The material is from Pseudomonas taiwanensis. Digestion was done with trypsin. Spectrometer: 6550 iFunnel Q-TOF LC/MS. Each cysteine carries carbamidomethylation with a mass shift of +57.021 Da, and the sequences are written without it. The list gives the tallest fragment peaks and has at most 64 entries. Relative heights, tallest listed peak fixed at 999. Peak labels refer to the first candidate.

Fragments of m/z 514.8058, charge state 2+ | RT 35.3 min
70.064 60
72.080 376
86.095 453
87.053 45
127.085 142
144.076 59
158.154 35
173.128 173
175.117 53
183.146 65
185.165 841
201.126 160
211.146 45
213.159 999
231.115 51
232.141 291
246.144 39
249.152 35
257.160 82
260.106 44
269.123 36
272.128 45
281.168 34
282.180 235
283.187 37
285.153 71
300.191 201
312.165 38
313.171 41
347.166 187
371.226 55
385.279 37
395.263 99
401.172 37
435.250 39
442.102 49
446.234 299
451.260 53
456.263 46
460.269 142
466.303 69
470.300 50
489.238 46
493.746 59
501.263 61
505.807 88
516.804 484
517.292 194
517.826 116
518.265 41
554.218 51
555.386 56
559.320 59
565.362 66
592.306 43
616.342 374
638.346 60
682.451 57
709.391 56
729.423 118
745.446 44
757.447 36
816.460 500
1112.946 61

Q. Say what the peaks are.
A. 72.080: V immonium; 86.095: L/I immonium; 175.117: y(1); 185.165: a(2); 213.159: b(2); 232.141: y(2); 282.180: b(3)-H2O; 300.191: b(3); 347.166: y(3); 371.226: internal LSLG; 395.263: b(4)-H2O; 446.234: y(4); 456.263: y(9)-H2O^2; 470.300: b(5); 505.807: prec-H2O^2; 559.320: y(5); 565.362: b(6)-H2O; 616.342: y(6); 682.451: b(7); 729.423: y(7); 816.460: y(8)

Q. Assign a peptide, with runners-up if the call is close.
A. VLSLGLVDGR
Estimated probability: 99%

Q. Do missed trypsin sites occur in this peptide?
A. No, none.

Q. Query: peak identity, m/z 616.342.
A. The peak at m/z 616.342 is assigned to y(6), which represents the last 6 residues (GLVDGR), charge 1+.

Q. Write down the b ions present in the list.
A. b2, b3, b5 and b7.

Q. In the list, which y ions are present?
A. y1, y2, y3, y4, y5, y6, y7 and y8.